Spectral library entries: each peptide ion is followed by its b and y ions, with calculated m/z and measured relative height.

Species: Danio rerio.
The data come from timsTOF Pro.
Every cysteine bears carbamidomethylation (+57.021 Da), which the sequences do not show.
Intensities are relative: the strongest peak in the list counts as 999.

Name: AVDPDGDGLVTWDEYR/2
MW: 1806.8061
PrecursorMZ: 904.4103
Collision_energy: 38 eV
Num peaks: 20
286.140 463 b3
338.182 354 y2
383.193 999 b4
467.225 454 y3
498.219 363 b5
555.241 390 b6
582.252 663 y4
670.268 708 b7
727.289 82 b8
768.331 690 y5
840.373 481 b9
869.379 836 y6
939.442 236 b10
968.447 699 y7
1040.490 100 b11
1081.531 82 y8
1138.553 236 y9
1253.580 327 y10
1310.601 82 y11
1341.596 82 b13

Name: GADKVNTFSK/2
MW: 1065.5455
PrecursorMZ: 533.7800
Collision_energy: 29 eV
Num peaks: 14
234.145 652 y2
244.093 739 b3
372.188 536 b4
381.213 290 y3
471.256 666 b5
482.261 999 y4
585.299 608 b6
596.304 898 y5
686.347 362 b7
695.372 680 y6
823.467 550 y7
833.415 536 b8
920.447 579 b9
938.494 637 y8

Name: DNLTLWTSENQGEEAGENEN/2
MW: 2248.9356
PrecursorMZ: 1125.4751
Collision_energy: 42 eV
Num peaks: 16
376.146 747 y3
444.209 463 b4
505.189 999 y4
557.293 273 b5
562.210 358 y5
633.247 473 y6
743.372 505 b6
762.290 337 y7
844.420 221 b7
948.354 610 y9
1060.495 231 b9
1076.413 221 y10
1174.537 95 b10
1190.456 410 y11
1319.498 389 y12
1406.530 515 y13

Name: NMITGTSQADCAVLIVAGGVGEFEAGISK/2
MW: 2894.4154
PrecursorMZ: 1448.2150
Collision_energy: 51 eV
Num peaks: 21
234.145 586 y2
246.091 344 b2
359.175 396 b3
404.250 964 y4
460.222 706 b4
475.287 999 y5
517.244 396 b5
604.330 534 y6
618.292 207 b6
751.398 586 y7
833.382 517 b8
904.419 155 b9
937.463 603 y9
1019.446 551 b10
1036.531 327 y10
1150.574 155 y12
1179.477 396 b11
1221.611 379 y13
1320.679 207 y14
1349.582 155 b13
1546.848 396 y16

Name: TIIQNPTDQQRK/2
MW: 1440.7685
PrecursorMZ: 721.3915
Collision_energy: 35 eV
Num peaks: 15
215.139 231 b2
303.214 64 y2
328.223 311 b3
431.272 311 y3
456.282 279 b4
559.331 881 y4
570.325 381 b5
667.377 204 b6
674.358 317 y5
775.406 236 y6
872.458 999 y7
883.452 177 b8
986.501 161 y8
1114.560 263 y9
1227.644 48 y10

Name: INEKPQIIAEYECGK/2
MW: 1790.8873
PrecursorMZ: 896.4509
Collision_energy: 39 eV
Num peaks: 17
357.177 999 b3
364.165 404 y3
485.272 69 b4
493.208 320 y4
582.325 488 b5
656.271 488 y5
710.383 69 b6
785.313 214 y6
823.467 229 b7
856.351 168 y7
936.551 92 b8
969.435 191 y8
1007.588 221 b9
1082.519 160 y9
1136.631 69 b10
1210.577 76 y10
1307.630 168 y11

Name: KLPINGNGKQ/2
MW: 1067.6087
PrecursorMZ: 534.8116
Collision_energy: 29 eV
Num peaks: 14
242.186 178 b2
275.171 144 y2
332.193 339 y3
339.239 247 b3
446.236 235 y4
452.323 454 b4
503.257 999 y5
617.300 740 y6
730.384 362 y7
737.430 52 b7
794.452 126 b8
827.437 649 y8
922.547 212 b9
940.521 276 y9

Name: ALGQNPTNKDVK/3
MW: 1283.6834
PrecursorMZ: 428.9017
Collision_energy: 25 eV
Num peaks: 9
246.181 475 y2
361.208 337 y3
458.248 624 y8²⁺
489.303 475 y4
550.788 974 y10²⁺
603.346 437 y5
704.394 275 y6
801.446 999 y7
915.489 437 y8

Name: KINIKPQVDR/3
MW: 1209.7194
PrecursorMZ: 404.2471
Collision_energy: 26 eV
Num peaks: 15
242.186 112 b2
290.146 51 y2
307.666 108 y5²⁺
356.229 211 b3
371.714 136 y6²⁺
389.214 264 y3
428.256 180 y7²⁺
469.313 53 b4
485.277 150 y8²⁺
517.273 106 y4
541.819 112 y9²⁺
614.326 999 y5
742.421 22 y6
855.505 20 y7
969.548 51 y8

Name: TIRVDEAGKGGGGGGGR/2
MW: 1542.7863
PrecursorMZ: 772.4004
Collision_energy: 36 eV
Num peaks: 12
371.240 940 b3
460.226 627 y6
517.248 666 y7
574.269 392 y8
585.336 940 b5
702.364 842 y9
759.386 783 y10
830.423 235 y11
959.465 470 y12
1027.553 450 b10
1074.492 999 y13
1173.561 176 y14

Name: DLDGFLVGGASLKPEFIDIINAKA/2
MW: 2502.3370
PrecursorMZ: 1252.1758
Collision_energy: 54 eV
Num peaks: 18
218.150 531 y2
289.187 448 y3
344.145 270 b3
401.167 572 b4
403.230 448 y4
516.314 999 y5
548.235 343 b5
629.398 375 y6
661.319 395 b6
744.425 416 y7
760.388 468 b7
817.409 239 b8
874.430 166 b9
945.468 250 b10
1004.578 94 y9
1133.620 94 y10
1230.673 135 y11
1558.884 291 y14

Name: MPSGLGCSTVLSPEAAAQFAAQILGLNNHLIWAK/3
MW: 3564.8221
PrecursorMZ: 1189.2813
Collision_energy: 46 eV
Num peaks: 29
218.150 387 y2
404.229 624 y3
517.313 612 y4
543.260 500 b6
630.397 237 y5
639.870 712 y11²⁺
703.290 524 b7
760.441 549 y13²⁺
767.456 999 y6
831.478 462 y15²⁺
881.499 150 y7
891.370 450 b9
905.012 125 y16²⁺
969.041 450 y17²⁺
990.438 774 b10
995.542 125 y8
1040.078 612 y19²⁺
1103.522 462 b11
1108.626 437 y9
1165.648 749 y10
1188.645 562 y22²⁺
1190.554 649 b12
1232.161 475 y23²⁺
1278.732 450 y11
1391.816 250 y12
1519.874 125 y13
1525.265 287 b30²⁺
1540.803 262 y29²⁺
1581.807 462 b31²⁺

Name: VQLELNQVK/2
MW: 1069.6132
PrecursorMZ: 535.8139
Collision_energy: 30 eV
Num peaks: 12
228.134 26 b2
246.181 87 y2
341.218 144 b3
374.240 231 y3
470.261 191 b4
488.283 459 y4
601.367 508 y5
697.388 167 b6
730.409 286 y6
825.446 52 b7
843.493 999 y7
971.552 153 y8